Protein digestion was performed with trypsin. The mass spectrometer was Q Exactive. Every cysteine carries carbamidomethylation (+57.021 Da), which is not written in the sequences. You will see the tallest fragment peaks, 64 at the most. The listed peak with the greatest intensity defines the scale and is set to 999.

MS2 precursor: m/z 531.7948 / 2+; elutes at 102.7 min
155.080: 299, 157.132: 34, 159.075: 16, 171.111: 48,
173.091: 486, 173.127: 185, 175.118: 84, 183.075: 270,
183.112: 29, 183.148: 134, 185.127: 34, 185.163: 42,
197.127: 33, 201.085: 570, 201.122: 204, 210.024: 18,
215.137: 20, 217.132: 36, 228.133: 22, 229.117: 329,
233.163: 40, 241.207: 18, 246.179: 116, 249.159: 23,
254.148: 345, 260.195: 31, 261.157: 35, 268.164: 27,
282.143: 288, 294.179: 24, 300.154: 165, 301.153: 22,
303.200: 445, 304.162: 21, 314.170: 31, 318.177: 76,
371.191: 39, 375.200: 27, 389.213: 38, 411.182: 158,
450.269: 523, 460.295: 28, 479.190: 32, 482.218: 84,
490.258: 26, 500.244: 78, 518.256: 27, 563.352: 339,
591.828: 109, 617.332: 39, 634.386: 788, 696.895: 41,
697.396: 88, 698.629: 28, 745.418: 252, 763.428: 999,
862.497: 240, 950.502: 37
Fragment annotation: 246.179 y2, 303.200 y3, 450.269 y4, 563.352 y5, 634.386 y6, 763.428 y7, 862.497 y8, 201.085 b2, 300.154 b3, 745.418 y7-H2O, 183.075 b2-H2O, 282.143 b3-H2O, 411.182 b4-H2O, 482.218 b5-H2O, 173.091 a2, 157.132 AL-CO internal, 171.111 AV internal, 185.127 AL internal, 201.122 VE-CO internal, 229.117 VE internal, 233.163 LF-CO internal, 261.157 LF internal, 304.162 FGV internal, 314.170 EAL internal, 318.177 LFG internal, 371.191 AVEA internal, 389.213 ALFG internal
Match: EAVEALFGVK
Match confidence: almost certain
Elemental formula: C49H79N11O15; Calculated monoisotopic mass: 1061.5757 Da; Share of listed intensity explained: 77%; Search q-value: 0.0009; Order taken from the database: E1-A2, V9-K10